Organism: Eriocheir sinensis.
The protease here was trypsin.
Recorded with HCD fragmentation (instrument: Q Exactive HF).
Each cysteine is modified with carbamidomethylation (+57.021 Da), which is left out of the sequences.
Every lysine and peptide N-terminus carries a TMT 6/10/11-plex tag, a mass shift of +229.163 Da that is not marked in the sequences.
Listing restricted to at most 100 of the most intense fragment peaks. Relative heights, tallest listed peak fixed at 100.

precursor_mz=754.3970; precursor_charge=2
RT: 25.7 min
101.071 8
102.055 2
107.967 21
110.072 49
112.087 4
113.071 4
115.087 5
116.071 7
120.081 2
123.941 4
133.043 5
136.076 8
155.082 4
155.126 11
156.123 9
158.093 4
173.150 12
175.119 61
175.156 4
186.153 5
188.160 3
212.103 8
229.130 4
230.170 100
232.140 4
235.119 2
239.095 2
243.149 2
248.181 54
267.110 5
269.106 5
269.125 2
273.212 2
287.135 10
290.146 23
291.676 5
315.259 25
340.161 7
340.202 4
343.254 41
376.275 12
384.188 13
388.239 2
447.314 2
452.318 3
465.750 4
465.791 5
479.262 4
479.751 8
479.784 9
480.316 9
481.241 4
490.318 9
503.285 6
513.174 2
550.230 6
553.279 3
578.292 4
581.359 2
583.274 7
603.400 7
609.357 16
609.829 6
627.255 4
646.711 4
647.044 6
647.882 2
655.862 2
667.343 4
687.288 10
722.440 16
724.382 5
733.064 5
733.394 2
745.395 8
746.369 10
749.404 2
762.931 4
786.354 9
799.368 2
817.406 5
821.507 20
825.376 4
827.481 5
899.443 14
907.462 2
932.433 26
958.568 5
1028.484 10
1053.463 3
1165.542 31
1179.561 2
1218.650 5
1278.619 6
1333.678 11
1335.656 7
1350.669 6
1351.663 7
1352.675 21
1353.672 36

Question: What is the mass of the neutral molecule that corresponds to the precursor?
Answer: It is 1506.779 Da, since (m/z − 1.00728) × 2 gives that value.

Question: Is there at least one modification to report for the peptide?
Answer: No, there is none to report.

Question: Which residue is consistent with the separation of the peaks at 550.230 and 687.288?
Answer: Peak-to-peak difference 137.058; matches histidine (H), residue mass 137.059.

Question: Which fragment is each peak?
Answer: 175.119 y1 +R | 290.146 y2 +D | 550.230 y4 +ME | 687.288 y5 +H | 786.354 y6 +V | 899.443 y7 +L | 1028.484 y8 +E | 1165.542 y9 +H | 583.274 y9++ | 343.254 b1 +I | 480.316 b2 +H | 609.357 b3 +E | 722.440 b4 +L | 821.507 b5 +V | 958.568 b6 +H | 479.784 b6++ | 1218.650 b8 +ME | 609.829 b8++ | 1333.678 b9 +D | 667.343 b9++ | 158.093 y1-NH3 | 315.259 a1 | 452.318 a2 | 581.359 a3 | 745.395 precursor-H2O++ | 267.110 int(HE) | 269.106 int(HM) | 479.262 int(HELV) | 513.174 int(HMED) | 102.055 Imm-E | 110.072 Imm-H | 112.087 Imm-R-NH3 | 230.170 intact tag

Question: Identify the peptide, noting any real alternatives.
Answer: IHELVHMEDR
Probability correct: 0.99

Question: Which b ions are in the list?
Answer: b1, b2, b3, b4, b5, b6, b8 and b9.

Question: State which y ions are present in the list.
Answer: y1, y2, y4, y5, y6, y7, y8 and y9.

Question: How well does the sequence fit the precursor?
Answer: The computed m/z is 754.3981; the error is therefore -1.4 ppm.

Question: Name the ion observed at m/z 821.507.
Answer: m/z: 821.507 | Ion: b5 | Description: the first 5 residues (IHELV), charge 1+